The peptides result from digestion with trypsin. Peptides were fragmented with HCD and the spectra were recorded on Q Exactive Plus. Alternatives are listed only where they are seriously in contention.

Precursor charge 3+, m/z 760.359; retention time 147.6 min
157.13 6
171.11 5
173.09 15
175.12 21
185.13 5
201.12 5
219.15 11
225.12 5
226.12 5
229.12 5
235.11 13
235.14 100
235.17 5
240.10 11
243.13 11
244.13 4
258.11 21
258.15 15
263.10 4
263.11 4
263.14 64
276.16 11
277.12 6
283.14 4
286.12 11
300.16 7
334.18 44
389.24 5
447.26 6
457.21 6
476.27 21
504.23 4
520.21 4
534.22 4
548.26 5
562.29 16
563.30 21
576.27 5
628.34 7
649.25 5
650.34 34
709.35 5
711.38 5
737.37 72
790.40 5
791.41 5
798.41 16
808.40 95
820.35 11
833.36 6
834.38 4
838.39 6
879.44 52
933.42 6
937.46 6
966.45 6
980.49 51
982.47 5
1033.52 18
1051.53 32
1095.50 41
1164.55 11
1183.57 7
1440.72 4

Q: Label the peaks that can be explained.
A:
ion	m/z
y2	276.16
y3	389.24
y4	476.27
y5	563.30
y6	650.34
y7	737.37
y8	808.40
y9	879.44
y10	980.49
y11	1051.53
b2	263.14
b3	334.18
b4	447.26
b5	562.29
b6	709.35
b7	838.39
y2-H2O	258.15
y8-H2O	790.40
y11-H2O	1033.52
a2	235.14
int. AL-CO	157.13
int. VA	171.11
int. AT	173.09
int. AL	185.13
int. SL	201.12
int. LE-H2O	225.12
int. ATA-H2O	226.12
int. LD	229.12
int. DF-CO	235.11
int. LE	243.13
int. ATA	244.13
int. DF	263.10
int. FE	277.12
int. ALD	300.16
int. FENE	520.21

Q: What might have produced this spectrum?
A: YVALDFENEM[Oxidation]ATAASSSSLEK (confidence 0.90)

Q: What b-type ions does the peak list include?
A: b2, b3, b4, b5, b6 and b7.

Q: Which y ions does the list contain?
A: y2, y3, y4, y5, y6, y7, y8, y9, y10 and y11.

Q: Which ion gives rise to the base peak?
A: The ion a2 gives the peak at m/z 235.14; it corresponds to the first 2 residues (YV), charge 1+, minus CO.

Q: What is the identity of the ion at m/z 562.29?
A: The peak at m/z 562.29 belongs to b5, i.e. the first 5 residues (YVALD), charge 1+.